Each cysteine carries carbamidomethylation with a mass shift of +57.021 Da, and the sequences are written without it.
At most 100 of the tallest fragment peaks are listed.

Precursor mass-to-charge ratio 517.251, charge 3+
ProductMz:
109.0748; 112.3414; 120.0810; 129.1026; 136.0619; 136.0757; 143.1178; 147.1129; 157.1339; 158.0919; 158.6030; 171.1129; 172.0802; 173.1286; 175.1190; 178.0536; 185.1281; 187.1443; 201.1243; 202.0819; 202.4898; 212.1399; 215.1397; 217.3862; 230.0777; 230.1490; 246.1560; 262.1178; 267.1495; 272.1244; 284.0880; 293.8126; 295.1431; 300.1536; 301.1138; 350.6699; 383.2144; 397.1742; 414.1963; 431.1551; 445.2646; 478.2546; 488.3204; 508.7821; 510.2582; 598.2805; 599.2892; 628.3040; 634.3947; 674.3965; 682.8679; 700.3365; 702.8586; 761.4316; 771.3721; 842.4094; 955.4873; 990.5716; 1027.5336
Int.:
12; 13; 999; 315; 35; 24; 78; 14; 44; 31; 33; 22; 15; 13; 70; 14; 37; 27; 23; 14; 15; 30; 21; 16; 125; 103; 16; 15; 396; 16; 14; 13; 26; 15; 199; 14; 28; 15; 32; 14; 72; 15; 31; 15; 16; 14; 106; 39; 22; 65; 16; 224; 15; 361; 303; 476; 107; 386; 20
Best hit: FFNDALAATSEHAR (99%)
Elemental formula: C68H100N20O22 | Calculated monoisotopic mass: 1548.7321 Da | Intensity explained: 63% | Bond coverage: 9 of 13 | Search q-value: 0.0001 | Source protein: TDP-N-acetylfucosamine:lipid II N-acetylfucosaminyltransferase (wecF, Q8XAQ8) | Neutral mass: 1548.731 Da | Order not shown by the fragments: N3-A5, S10-E11
Interpreted peaks: y1 (175.1190) | y2 (246.1560) | y3 (383.2144) | y5 (599.2892) | y6 (700.3365) | y6++ (350.6699) | y7 (771.3721) | y8 (842.4094) | y9 (955.4873) | y9++ (478.2546) | y12++ (628.3040) | b2 (295.1431) | y1-NH3 (158.0919) | a2 (267.1495) | int. AL-CO (157.1339) | int. AL (185.1281) | int. ND-CO (202.0819) | int. ND (230.0777) | int. FN (262.1178) | int. DAL (300.1536) | int. NDA (301.1138) | int. NDAL (414.1963) | imm. F (120.0810)

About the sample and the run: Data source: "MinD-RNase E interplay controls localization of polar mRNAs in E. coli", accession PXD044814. Sample source (organism): Escherichia coli. The study asks which proteins localize E. coli mRNAs to the cell poles. Polar transcripts tagged with MS2 binding sites, or an untagged binding-site control, were expressed in a minicell-producing strain. Proteins bound to MS2-GFP were pulled down from purified minicells with anti-GFP and identified by LC-MS/MS. The sample: strain: chi1488 (minicell-producing); material: minicells (cell poles); extract: anti-GFP pull-down of MS2-GFP-bound RNA, on-bead tryptic digest. Cleavage enzyme: trypsin. Acquired on Q Exactive Plus. These are deconvoluted peaks, so an ion of higher charge, the precursor included, can appear at its 1+ m/z.